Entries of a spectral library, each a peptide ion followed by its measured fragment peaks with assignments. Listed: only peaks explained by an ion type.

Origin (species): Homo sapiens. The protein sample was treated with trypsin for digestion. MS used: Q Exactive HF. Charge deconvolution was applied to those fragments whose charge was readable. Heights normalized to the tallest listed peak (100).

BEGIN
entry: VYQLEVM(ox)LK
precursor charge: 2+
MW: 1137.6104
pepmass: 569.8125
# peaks
Peak: 1138.618 / 10 <parent>, Peak: 876.488 / 22 <y7>, Peak: 859.459 / 23 <y7-NH3>, Peak: 858.470 / 38 <y7-H2O>, Peak: 812.492 / 19 <y7-CH4SO>
Peak: 748.427 / 48 <y6>, Peak: 684.426 / 50 <y6-CH4SO>, Peak: 635.345 / 33 <y5>, Peak: 506.301 / 22 <y4>, Peak: 442.304 / 17 <y4-CH4SO>
Peak: 407.230 / 33 <y3>, Peak: 391.196 / 9 <b3>, Peak: 376.151 / 7 <internal-EVM(ox)>, Peak: 343.234 / 14 <y3-CH4SO>, Peak: 263.139 / 23 <b2>
Peak: 260.197 / 12 <y2>, Peak: 235.144 / 100 <a2>, Peak: 147.112 / 29 <y1>
END
Probability correct: 0.99